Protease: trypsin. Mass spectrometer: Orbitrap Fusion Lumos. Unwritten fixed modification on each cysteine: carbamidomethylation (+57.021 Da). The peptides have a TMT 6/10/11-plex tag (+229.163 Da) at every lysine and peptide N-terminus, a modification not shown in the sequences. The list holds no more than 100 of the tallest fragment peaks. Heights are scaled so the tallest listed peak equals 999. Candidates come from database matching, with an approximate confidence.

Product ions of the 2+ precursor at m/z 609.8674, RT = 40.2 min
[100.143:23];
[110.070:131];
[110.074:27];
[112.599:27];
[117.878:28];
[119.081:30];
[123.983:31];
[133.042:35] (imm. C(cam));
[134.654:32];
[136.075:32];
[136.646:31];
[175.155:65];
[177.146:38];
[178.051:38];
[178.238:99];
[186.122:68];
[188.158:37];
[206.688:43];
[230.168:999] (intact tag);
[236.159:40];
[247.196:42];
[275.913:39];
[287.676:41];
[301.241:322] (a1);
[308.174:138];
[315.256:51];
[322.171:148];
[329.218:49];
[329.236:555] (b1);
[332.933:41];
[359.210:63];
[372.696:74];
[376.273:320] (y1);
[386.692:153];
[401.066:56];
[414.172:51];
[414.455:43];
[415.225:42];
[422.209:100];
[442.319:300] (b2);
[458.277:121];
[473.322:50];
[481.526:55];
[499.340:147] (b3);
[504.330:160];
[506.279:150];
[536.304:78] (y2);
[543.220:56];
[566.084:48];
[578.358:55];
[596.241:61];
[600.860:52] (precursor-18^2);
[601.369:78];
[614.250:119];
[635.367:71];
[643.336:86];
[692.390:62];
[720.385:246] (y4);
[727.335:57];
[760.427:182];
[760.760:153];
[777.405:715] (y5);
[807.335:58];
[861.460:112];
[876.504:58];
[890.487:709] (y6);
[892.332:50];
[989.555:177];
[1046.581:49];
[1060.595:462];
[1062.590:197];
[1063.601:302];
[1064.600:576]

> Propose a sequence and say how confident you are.
1) VLGPSCK (confidence 98%)